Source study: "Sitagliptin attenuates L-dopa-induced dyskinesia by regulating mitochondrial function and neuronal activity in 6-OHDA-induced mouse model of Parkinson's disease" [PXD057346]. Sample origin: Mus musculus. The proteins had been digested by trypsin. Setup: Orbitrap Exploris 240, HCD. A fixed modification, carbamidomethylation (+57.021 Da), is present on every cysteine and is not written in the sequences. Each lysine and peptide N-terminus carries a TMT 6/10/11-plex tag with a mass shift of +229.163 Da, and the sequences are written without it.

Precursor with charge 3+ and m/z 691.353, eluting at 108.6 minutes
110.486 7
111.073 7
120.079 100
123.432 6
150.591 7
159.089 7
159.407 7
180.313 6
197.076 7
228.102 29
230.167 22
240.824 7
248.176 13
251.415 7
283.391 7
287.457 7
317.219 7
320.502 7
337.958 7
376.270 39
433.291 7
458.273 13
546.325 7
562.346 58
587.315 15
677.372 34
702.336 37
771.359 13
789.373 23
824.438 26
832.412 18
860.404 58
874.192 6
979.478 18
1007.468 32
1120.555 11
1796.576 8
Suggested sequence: LDEN[Deamidated]SAFLQFN[Deamidated]WK (prob. 0.99)
Modifications: deamidation on N4 and deamidation on N11; Monoisotopic mass: 2071.0668 Da; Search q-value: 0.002; Protein's organism: Mus musculus
Peak labels:
120.079: imm F
159.089: imm W
230.167: tag ion
376.270: y1
458.273: b2
562.346: y2
587.315: b3
677.372: y3
702.336: b4
771.359: b5-H2O
789.373: b5
824.438: y4
832.412: a6
860.404: b6
979.478: a7
1007.468: b7
1120.555: b8